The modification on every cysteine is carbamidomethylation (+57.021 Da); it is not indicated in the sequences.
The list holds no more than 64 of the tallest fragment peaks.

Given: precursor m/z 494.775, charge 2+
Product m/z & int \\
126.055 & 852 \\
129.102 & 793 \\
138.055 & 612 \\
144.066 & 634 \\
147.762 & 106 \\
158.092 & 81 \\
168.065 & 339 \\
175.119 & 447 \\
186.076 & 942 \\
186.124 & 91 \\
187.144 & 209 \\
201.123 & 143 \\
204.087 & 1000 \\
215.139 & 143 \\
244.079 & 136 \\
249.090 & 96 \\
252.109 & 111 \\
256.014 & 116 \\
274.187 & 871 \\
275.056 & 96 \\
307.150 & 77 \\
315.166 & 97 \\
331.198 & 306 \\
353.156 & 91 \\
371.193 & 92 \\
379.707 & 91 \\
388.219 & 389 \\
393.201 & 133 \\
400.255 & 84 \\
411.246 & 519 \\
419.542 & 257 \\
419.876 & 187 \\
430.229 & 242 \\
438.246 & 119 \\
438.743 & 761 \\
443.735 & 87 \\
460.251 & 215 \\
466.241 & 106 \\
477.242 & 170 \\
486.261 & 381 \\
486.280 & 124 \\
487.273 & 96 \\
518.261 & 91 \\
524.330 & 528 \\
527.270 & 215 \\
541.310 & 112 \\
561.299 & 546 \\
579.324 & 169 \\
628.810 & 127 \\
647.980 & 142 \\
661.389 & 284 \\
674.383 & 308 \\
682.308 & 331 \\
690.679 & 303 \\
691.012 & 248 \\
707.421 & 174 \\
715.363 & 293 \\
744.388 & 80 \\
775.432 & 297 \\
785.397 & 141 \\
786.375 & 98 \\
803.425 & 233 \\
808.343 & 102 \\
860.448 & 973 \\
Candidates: {"KGEITGEVR": "more likely than not, 70%", "KGELTGEVR": "less likely, 30%"}
The I/L forms fit the peaks equally well.
Ion assignments for the first candidate:
* 158.092 = y1-NH3
* 175.119 = y1
* 186.124 = b2
* 274.187 = y2
* 315.166 = b3
* 460.251 = y4
* 486.261 = p-NH3^2+
* 561.299 = y5
* 674.383 = y6
* 715.363 = b7
* 803.425 = y7
* 860.448 = y8

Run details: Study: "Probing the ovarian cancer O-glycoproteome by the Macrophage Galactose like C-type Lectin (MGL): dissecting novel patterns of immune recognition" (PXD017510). Sample origin: Homo sapiens. Recorded for this sample: strain: OVCAR-3; material: total cell lysate; genotype: COSMC knockout (SimpleCell); medium: RPMI 1640 with 10% fetal calf serum; health: ovarian cancer; extract: VVA lectin weak affinity chromatography Tn-glycopeptide enrichment. Proteins were proteolysed with trypsin. Fragmentation by HCD; spectra measured on Orbitrap Fusion.